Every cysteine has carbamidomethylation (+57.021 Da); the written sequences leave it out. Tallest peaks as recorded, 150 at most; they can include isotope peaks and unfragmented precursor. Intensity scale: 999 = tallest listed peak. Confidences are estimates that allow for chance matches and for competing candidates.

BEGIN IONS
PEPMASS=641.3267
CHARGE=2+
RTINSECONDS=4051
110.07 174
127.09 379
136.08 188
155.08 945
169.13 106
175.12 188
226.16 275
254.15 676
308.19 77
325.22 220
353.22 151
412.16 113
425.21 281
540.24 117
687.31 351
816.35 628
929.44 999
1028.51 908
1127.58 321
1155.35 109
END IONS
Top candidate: GPVVLEFDSYR (high)
Modified residues: none; Formula: C59H88N14O18; Calculated monoisotopic mass: 1280.6401 Da; Precursor mass error: -1.0 ppm; Bonds covered: 8 of 10; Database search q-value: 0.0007; Neutral mass: 1280.639 Da
What each peak is: {"127.09": "a2", "136.08": "imm(Y)", "155.08": "b2", "175.12": "y1", "226.16": "a3", "254.15": "b3", "325.22": "a4", "353.22": "b4", "425.21": "y3", "540.24": "y4", "687.31": "y5", "816.35": "y6", "929.44": "y7", "1028.51": "y8", "1127.58": "y9"}

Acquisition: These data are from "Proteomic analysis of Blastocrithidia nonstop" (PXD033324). Proteomic analysis of the trypanosomatid Blastocrithidia nonstop (strain p57), which uses an unusual genetic code, was carried out to confirm that in-frame stop codons are translated. there are no comparison groups. The sample: organism: Blastocrithidia nonstop; strain: p57; material: cells; extract: tryptic peptides (FASP). For digestion, trypsin was used. Recorded with HCD fragmentation (instrument: LTQ Orbitrap Elite).